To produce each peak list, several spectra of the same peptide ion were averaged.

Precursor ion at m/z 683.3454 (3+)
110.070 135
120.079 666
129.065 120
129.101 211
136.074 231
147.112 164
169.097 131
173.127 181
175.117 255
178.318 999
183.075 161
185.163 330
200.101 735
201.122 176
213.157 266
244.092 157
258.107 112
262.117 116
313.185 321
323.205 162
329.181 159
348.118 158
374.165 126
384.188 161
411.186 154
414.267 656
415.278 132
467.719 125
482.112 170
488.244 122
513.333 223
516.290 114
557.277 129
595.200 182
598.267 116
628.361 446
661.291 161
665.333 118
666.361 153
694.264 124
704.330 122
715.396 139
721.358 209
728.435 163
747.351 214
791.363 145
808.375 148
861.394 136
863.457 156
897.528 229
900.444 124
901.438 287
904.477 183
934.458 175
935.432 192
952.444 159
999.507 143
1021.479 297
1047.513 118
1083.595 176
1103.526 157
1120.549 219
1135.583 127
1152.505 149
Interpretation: GADSC(triox)LVSIAGEGLVDVPAVK
ID confidence: almost certain, 99%
Alternatives: n/a
Mods: trioxidation on C5 | Molecular formula: C86H146N22O33S | Backbone bonds with an ion: 11 of 20 | Protein's organism: Escherichia coli | Order not fixed by the main ion series: G1-A2, S4-C5, S8-A10, G11-E12, G13-V15, P18-V20
Fragment annotation: y4 at 414.267; y6 at 628.361; y9 at 897.528; y5 at 513.333; y1-H2O at 129.101; b6 at 595.200; y11 at 1083.595; b5 at 482.112; y1 at 147.112; b3 at 244.092; y4 13C at 415.278; b7 at 694.264; b2 at 129.065

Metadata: Sample organism: Escherichia coli. Fragmentation technique: HCD.